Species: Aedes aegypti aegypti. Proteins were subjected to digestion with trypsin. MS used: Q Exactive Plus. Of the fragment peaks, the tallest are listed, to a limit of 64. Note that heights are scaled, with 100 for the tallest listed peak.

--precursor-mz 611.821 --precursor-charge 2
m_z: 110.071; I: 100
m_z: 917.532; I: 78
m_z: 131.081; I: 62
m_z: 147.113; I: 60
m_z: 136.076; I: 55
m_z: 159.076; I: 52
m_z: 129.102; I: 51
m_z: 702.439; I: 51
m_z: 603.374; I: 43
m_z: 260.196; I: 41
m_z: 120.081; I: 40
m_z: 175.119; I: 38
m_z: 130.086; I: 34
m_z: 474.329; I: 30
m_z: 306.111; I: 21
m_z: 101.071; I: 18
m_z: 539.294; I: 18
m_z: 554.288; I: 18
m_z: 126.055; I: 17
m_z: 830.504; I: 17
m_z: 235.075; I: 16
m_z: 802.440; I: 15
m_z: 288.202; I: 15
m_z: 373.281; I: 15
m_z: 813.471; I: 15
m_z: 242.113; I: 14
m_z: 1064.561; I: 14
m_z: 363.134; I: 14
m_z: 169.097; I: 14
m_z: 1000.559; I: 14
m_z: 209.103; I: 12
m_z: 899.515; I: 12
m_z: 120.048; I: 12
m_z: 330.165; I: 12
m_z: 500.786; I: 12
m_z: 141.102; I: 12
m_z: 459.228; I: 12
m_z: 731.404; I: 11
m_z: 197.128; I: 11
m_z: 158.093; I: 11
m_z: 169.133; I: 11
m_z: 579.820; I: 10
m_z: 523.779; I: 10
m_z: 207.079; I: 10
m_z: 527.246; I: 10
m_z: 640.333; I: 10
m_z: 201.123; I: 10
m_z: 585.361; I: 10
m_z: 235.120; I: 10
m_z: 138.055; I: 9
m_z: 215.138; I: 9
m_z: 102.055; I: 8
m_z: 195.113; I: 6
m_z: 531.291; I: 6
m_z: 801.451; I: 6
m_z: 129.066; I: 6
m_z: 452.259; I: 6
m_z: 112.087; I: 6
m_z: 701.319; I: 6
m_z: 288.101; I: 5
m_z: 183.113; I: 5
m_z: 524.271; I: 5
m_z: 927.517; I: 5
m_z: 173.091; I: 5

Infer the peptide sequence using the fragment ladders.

For precursor m/z 611.821 and charge 2+: neutral mass 1221.627 Da.

Here is the y series, read from the C-terminus and starting from water plus a proton (19.018):
y1 147.113: +128.095 = K
y2 260.196: +113.083 = L/I
y3 373.281: +113.085 = L/I
y4 474.329: +101.048 = T
y5 603.374: +129.045 = E
y6 702.439: +99.065 = V
y7 830.504: +128.065 = Q
y8 917.532: +87.028 = S
y9 1064.561: +147.029 = M(+15.99)
Delta (MH+ - last y): 158.07 = a gap consistent with A + S, or G + T

b ions read from the N-terminal end; the starting point is a proton (1.007):
b2 159.076: +158.069 = a gap consistent with A + S, or G + T
b3 306.111: +147.035 = M(+15.99)

From these steps alone: <158.069>M[Oxidation]SQVETLLK. L = Leu or Ile.

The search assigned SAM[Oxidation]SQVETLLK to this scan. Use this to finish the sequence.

158.069 = SA (calculated 158.069)
Peptide mass: 1221.627 Da (calculated).

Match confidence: 99%
Interpreted peaks:
y1	147.113
y2	260.196
y3	373.281
y4	474.329
y5	603.374
y6	702.439
y7	830.504
y8	917.532
y9	1064.561
b2	159.076
b3	306.111
y1-H2O	129.102
y1-NH3	130.086
y5-H2O	585.361
y7-NH3	813.471
y8-H2O	899.515
y9-H2O++	523.779
y9-NH3++	524.271
b3-CH4SO	242.113
b3-H2O	288.101
a2	131.081
precursor-CH4SO++	579.820
internal TL-H2O	197.128
internal M[Oxidation]S-CO	207.079
internal TL	215.138
internal M[Oxidation]S	235.075
internal VET	330.165
internal M[Oxidation]SQ	363.134
imm. Q	101.071
imm. E	102.055